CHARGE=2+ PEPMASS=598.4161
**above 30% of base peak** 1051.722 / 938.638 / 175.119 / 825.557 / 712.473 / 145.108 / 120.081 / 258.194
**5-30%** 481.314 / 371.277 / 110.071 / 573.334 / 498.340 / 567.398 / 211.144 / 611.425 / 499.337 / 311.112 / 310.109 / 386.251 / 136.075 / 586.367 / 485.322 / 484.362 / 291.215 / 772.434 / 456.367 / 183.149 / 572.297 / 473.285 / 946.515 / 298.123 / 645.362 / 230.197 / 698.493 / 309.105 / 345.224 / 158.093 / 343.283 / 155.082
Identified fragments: y1 +R at 175.119, y4 +PLL at 498.340, y5 +L at 611.425, y6 +T at 712.473, y7 +L at 825.557, y8 +L at 938.638, b1 +[iTRAQ4plex]-L at 258.194, b2 +L at 371.277, b3 +L at 484.362, b5 +TL at 698.493, y1-NH3 at 158.093, y4-NH3 at 481.314, b4-H2O at 567.398, a1 at 230.197, a2 at 343.283, a3 at 456.367, internal LP-CO at 183.149, internal LP at 211.144, cleaved tag at 145.108
Possible peptides: {"[iTRAQ4plex]-LLLTLPLLR": "confident, 99%"}
Share of listed intensity explained: 58% | Cleavages seen: 6 of 8 | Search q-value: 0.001 | Precursor neutral mass: 1194.818 Da | Order not shown by the fragments: P6-L8

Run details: Species sampled: Mus musculus. Recorded for this sample: material: sperm; itraq mix: Cmtm4 knockout and wild type. Cleavage enzyme: trypsin. Tandem mass spectra were obtained on Q Exactive.